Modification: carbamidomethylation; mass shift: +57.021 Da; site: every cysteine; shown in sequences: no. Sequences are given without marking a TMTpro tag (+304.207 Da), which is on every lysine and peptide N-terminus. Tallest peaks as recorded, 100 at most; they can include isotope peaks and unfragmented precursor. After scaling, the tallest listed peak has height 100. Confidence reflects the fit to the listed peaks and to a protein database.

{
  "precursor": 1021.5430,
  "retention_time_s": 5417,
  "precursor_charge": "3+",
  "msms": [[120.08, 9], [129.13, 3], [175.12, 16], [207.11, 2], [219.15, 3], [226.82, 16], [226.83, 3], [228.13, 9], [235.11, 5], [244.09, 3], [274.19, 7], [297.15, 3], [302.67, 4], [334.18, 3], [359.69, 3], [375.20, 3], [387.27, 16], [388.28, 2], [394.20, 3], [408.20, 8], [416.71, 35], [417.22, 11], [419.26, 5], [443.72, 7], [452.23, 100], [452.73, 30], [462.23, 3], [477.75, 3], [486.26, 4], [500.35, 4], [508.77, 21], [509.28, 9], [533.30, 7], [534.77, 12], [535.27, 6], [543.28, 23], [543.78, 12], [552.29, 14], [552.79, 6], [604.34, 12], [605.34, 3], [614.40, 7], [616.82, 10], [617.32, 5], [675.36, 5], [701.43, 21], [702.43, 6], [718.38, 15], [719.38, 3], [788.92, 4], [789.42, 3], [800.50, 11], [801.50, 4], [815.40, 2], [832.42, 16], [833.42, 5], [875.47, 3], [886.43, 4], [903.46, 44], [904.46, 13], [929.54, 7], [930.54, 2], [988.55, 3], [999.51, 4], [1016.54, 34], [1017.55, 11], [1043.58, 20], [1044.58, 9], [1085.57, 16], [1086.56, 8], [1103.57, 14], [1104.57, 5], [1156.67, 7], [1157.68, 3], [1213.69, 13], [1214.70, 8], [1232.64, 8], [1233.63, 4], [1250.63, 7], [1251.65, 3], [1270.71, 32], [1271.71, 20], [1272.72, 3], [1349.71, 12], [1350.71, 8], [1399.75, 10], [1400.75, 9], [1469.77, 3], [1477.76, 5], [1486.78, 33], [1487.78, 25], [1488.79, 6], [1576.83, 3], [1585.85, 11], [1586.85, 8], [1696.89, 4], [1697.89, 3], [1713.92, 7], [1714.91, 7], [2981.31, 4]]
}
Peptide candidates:
1) NNANNAISFVQVSEGGLNEVSNILVR (prob. 99%)
Molecular formula: C125[13C]7H217N37[15N]2O44 | Mass error: -1.5 ppm | Explained intensity: 64% | Bonds covered: 25 of 25 | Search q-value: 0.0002 | Observed mass: 3061.607 Da
Explained peaks:
* 120.08 = imm. F
* 129.13 = tag reporter
* 175.12 = y1
* 207.11 = SF-CO internal
* 228.13 = VQ internal
* 235.11 = SF internal
* 244.09 = NE internal
* 274.19 = y2
* 334.18 = SFV internal
* 375.20 = FVQ internal
* 387.27 = y3
* 388.28 = y3 M+1
* 419.26 = b1
* 462.23 = SFVQ internal
* 500.35 = y4
* 533.30 = b2
* 604.34 = b3
* 605.34 = b3 M+1
* 614.40 = y5
* 701.43 = y6
* 702.43 = y6 M+1
* 718.38 = b4
* 719.38 = b4 M+1
* 800.50 = y7
* 801.50 = y7 M+1
* 815.40 = b5-NH3
* 832.42 = b5
* 833.42 = b5 M+1
* 875.47 = a6
* 886.43 = b6-NH3
* 903.46 = b6
* 904.46 = b6 M+1
* 929.54 = y8
* 930.54 = y8 M+1
* 988.55 = a7
* 999.51 = b7-NH3
* 1016.54 = b7
* 1017.55 = b7 M+1
* 1043.58 = y9
* 1044.58 = y9 M+1
* 1085.57 = b8-H2O
* 1086.56 = b8-H2O M+1
* 1103.57 = b8
* 1104.57 = b8 M+1
* 1156.67 = y10
* 1157.68 = y10 M+1
* 1213.69 = y11
* 1214.70 = y11 M+1
* 1232.64 = b9-H2O
* 1233.63 = b9-H2O M+1
* 1250.63 = b9
* 1251.65 = b9 M+1
* 1270.71 = y12
* 1271.71 = y12 M+1
* 1272.72 = y12 M+2
* 1349.71 = b10
* 1350.71 = b10 M+1
* 1399.75 = y13
* 1400.75 = y13 M+1
* 1477.76 = b11
* 1486.78 = y14
* 1487.78 = y14 M+1
* 1488.79 = y14 M+2
* 1576.83 = b12
* 1585.85 = y15
* 1586.85 = y15 M+1
* 1696.89 = y16-NH3
* 1697.89 = y16-NH3 M+1
* 1713.92 = y16
* 1714.91 = y16 M+1

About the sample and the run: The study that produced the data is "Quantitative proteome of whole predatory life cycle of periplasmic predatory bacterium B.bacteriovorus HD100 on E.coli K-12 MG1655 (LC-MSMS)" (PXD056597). Sample species: Bdellovibrio bacteriovorus HD100. Conditions of this sample: strain: HD100 and K-12 MG1655; material: cell pellet; genotype: wild type; medium: Ca/HEPES buffer. Peptides were generated by digestion with trypsin. Recorded on Orbitrap Fusion Lumos.